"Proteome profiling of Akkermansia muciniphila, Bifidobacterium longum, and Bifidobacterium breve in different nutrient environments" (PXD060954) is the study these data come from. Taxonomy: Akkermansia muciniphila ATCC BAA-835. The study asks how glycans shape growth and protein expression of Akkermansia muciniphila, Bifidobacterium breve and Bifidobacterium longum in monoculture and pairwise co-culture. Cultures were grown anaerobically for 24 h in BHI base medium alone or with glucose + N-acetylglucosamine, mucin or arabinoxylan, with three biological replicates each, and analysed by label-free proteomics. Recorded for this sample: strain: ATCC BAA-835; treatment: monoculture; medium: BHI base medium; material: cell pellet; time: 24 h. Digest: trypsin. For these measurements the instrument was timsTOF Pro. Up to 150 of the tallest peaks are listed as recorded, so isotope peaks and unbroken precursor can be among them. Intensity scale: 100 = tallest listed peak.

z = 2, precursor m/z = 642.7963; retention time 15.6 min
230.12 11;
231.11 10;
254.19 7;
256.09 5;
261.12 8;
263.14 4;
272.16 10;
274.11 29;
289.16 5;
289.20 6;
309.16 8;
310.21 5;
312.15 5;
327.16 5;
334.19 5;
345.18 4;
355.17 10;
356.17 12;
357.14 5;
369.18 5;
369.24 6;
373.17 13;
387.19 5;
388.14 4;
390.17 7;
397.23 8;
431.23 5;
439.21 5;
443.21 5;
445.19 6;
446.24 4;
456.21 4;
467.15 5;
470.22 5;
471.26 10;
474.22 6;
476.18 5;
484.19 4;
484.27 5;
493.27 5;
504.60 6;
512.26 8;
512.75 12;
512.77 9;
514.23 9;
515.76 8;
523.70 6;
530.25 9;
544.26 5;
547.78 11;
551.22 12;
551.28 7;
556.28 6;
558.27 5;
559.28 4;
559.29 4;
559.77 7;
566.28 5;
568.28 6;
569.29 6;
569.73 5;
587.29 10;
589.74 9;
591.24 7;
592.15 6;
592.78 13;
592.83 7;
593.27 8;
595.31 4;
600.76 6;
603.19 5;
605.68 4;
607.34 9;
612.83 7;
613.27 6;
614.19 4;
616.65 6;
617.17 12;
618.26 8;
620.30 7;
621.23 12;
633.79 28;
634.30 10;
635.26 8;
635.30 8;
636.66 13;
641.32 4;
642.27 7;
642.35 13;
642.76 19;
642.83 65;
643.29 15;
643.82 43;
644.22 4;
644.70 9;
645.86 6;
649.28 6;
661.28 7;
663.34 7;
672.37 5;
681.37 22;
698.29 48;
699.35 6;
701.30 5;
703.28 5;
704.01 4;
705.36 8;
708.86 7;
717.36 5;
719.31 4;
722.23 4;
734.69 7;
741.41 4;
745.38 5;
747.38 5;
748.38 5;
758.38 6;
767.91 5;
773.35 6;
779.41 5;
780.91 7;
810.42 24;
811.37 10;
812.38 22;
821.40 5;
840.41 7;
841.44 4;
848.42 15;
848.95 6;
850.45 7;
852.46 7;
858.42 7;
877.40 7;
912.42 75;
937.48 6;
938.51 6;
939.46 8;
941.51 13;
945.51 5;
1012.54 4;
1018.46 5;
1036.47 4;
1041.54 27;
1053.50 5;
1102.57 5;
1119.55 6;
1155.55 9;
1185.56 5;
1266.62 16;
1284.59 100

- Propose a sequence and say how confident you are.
    GDTVTLFM[Oxidation]N[Deamidated]GGR, probability 98%

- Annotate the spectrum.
  y3 (289.16), y5 (551.22), y6 (698.29), y7 (811.37), y8 (912.42), b3 (274.11), b4 (373.17), b5 (474.22), y6-CH4SO (634.30), y7-CH4SO (747.38), y8-CH4SO (848.42), y10-H2O^2+ (547.78), b3-H2O (256.09), b5-H2O (456.21), b6-H2O (569.29), a4 (345.18), precursor-H2O^2+ (633.79), precursor (1284.59), y6-CH4SO isotope (635.30), y7-CH4SO isotope (748.38)

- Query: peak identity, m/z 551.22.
  m/z 551.22 = y5; the last 5 residues (MNGGR), charge 1+.